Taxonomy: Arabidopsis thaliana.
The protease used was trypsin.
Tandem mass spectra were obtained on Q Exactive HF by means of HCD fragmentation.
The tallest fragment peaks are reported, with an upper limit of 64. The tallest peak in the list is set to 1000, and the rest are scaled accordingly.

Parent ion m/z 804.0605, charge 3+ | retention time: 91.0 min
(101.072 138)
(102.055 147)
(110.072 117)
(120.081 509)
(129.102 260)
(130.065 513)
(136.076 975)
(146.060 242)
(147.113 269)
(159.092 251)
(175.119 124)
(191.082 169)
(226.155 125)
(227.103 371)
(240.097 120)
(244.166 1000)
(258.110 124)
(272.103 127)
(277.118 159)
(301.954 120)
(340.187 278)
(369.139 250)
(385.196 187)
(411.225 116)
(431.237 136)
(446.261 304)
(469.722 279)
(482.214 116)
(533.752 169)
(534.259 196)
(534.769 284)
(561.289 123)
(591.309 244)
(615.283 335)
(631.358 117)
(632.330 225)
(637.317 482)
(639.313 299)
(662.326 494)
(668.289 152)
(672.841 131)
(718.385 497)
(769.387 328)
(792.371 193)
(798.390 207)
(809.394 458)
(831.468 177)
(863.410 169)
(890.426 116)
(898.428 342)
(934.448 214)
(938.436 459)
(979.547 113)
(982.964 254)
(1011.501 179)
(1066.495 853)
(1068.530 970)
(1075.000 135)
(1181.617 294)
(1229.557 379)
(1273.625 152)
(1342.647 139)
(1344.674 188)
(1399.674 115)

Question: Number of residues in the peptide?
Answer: Residue count: 21.

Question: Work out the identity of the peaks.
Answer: 147.11 -> y1 +K; 244.17 -> y2 +P; 446.26 -> y4 +TT; 561.29 -> y5 +D; 632.33 -> y6 +A; 769.39 -> y7 +H; 385.20 -> y7++; 898.43 -> y8 +E; 1011.50 -> y9 +L; 1068.53 -> y10 +G; 534.77 -> y10++; 1181.62 -> y11 +L; 591.31 -> y11++; 1344.67 -> y12 +Y; 672.84 -> y12++; 662.33 -> b6; 809.39 -> b7 +F; 938.44 -> b8 +E; 469.72 -> b8++; 1066.50 -> b9 +Q; 533.75 -> b9++; 1229.56 -> b10 +Y; 615.28 -> b10++; 1342.65 -> b11 +L; 1399.67 -> b12 +G; 982.96 -> b17++; 129.10 -> y1-H2O; 226.16 -> y2-H2O; 792.37 -> b7-NH3; 1075.00 -> b19-H2O++; 798.39 -> prec-NH3+++; 240.10 -> int(EQ-H2O); 258.11 -> int(EQ); 277.12 -> int(FE); 534.26 -> int(EQYL); 101.07 -> Q immonium; 102.06 -> E immonium; 110.07 -> H immonium; 120.08 -> F immonium; 136.08 -> Y immonium

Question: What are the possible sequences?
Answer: RDVYGAFEQYLGLEHADTTPK
Posterior probability: 99%

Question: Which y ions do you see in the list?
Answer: y1, y2, y4, y5, y6, y7, y8, y9, y10, y11 and y12.

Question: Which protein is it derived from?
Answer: Ubiquitin C-terminal hydrolase 12 (UBP12, Q9FPT1), residues 1076 to 1096; the same sequence is also encoded elsewhere (other genes: 3).

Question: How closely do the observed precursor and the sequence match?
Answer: Against the calculated m/z of 804.0606, the error is -0.2 ppm.